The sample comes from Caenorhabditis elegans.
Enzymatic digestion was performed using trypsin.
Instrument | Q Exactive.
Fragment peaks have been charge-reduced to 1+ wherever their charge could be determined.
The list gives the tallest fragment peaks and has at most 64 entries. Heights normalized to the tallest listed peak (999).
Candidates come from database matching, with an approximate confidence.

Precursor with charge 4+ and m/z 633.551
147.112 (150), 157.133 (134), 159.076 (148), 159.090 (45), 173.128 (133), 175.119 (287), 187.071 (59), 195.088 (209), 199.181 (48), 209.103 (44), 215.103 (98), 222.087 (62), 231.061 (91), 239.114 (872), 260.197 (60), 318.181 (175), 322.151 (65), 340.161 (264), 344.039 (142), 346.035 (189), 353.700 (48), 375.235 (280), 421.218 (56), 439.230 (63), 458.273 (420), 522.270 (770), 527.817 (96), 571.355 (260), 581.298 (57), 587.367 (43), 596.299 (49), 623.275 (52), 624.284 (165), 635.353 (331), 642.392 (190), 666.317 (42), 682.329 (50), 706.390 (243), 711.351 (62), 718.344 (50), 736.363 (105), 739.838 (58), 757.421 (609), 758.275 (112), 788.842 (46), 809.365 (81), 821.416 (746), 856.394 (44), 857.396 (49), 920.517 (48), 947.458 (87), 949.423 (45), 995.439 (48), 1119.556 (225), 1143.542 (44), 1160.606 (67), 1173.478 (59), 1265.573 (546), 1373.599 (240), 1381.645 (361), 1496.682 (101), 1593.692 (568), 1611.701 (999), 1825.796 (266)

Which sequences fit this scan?
THTVTSGVAHGAFDN(+0.98)DVDALM(+15.99)SLR
Conf.: good
Next best: none in contention

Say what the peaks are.
159.076 is int. DA-CO, 175.119 is y1+, 187.071 is int. DA, 195.088 is int. HG, 209.103 is int. AH, 215.103 is int. DV, 231.061 is int. DN(+0.98), 239.114 is b2+, 318.181 is y5++, 322.151 is b3-H2O+, 340.161 is b3+, 353.700 is y6++, 375.235 is y3+, 421.218 is b4-H2O+, 439.230 is b4+, 458.273 is y4-CH4SO+, 522.270 is y4+, 571.355 is y5-CH4SO+, 624.284 is y11-H2O++, 635.353 is y5+, 642.392 is y6-CH4SO+, 666.317 is b7-H2O+, 682.329 is b14-H2O++, 706.390 is y6+, 739.838 is b15-H2O++, 757.421 is y7-CH4SO+, 821.416 is y7+, 1119.556 is b12+, 1265.573 is y11+, 1381.645 is b14+, 1496.682 is b15+, 1593.692 is b16-H2O+, 1611.701 is b16+, 1825.796 is b18+